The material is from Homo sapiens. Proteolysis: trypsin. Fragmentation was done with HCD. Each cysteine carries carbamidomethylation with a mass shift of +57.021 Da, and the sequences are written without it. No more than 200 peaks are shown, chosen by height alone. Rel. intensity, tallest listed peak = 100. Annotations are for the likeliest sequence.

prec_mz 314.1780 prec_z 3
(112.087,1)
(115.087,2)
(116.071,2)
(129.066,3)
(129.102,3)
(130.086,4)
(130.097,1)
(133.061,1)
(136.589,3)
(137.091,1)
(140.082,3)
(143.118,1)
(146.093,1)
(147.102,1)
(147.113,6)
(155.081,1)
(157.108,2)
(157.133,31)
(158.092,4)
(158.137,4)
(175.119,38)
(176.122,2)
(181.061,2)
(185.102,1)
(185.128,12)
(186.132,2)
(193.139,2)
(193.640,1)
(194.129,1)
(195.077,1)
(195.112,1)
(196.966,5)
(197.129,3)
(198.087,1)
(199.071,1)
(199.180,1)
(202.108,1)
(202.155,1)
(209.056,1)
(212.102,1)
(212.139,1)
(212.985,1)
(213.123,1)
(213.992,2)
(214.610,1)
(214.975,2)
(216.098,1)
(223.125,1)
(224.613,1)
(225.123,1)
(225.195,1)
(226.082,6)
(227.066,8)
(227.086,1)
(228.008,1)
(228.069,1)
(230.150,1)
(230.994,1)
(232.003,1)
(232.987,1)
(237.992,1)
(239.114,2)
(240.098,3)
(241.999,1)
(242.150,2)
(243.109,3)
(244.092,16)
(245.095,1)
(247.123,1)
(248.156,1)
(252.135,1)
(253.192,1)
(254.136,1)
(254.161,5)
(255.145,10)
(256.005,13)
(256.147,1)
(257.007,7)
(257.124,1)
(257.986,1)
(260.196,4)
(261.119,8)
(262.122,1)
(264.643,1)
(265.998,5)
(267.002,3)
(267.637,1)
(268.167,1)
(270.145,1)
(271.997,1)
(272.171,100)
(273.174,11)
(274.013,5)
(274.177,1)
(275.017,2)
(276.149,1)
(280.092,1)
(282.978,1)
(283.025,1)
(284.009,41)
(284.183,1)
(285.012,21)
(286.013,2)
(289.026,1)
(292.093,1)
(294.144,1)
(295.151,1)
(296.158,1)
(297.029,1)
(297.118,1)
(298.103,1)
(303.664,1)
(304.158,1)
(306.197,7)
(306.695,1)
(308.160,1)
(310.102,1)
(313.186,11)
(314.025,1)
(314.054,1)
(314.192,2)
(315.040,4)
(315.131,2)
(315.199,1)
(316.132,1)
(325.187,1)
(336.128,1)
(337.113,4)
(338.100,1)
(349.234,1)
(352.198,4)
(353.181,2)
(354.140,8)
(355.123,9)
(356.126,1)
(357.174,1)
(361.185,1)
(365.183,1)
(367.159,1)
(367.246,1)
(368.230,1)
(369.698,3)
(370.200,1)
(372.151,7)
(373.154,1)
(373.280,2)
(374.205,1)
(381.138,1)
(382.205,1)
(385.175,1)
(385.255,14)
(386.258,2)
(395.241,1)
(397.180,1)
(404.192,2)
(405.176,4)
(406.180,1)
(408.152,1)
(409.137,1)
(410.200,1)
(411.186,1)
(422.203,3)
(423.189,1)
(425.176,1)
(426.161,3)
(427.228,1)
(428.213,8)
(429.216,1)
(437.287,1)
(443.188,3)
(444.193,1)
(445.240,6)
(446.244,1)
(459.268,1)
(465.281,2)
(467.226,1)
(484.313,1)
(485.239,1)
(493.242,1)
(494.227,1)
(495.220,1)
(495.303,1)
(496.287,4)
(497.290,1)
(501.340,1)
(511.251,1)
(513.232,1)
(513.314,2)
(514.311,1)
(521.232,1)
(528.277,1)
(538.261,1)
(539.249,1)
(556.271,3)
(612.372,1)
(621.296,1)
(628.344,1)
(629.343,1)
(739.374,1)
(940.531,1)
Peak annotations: y1 +R = 175.119 | y2 +P = 272.171 | y2^2 = 136.589 | y3 +L = 385.255 | y4 +Q = 513.314 | y5 +D = 628.344 | b2 +AI = 185.128 | b4 +QD = 428.213 | b5 +Q = 556.271 | y1-18 = 157.108 | y1-17 = 158.092 | y2-18 = 254.161 | y2-17 = 255.145 | y3-18 = 367.246 | y3-17 = 368.230 | y4-18 = 495.303 | y4-17 = 496.287 | y6-17 = 739.374 | y6-18^2 = 369.698 | b4-18 = 410.200 | b4-17 = 411.186 | b5-18 = 538.261 | b5-17 = 539.249 | a2 = 157.133 | a5 = 528.277 | int(QD-28) = 216.098 | int(IQ) = 242.150 | int(QD) = 244.092 | int(IQD) = 357.174 | int(QDQ) = 372.151 | imm. R-17 = 112.087 | y2^2+i = 137.091 | a2+i = 158.137 | y1+i = 176.122 | b2+i = 186.132 | int(QD)+i = 245.095 | y2-17+i = 256.147 | y2+i = 273.174 | y2+2i = 274.177 | y6-18^2+i = 370.200 | int(QDQ)+i = 373.154 | y3+i = 386.258 | b4+i = 429.216 | y4-17+i = 497.290 | y5+i = 629.343
Candidate: AIQDQLPR (99%)
Elemental formula: C40H69N13O13; Calculated monoisotopic mass: 939.5138 Da; Intensity explained: 49%; Protein match: Fanconi anemia group E protein (FANCE, Q9HB96); Residues: 283-290; Species: Homo sapiens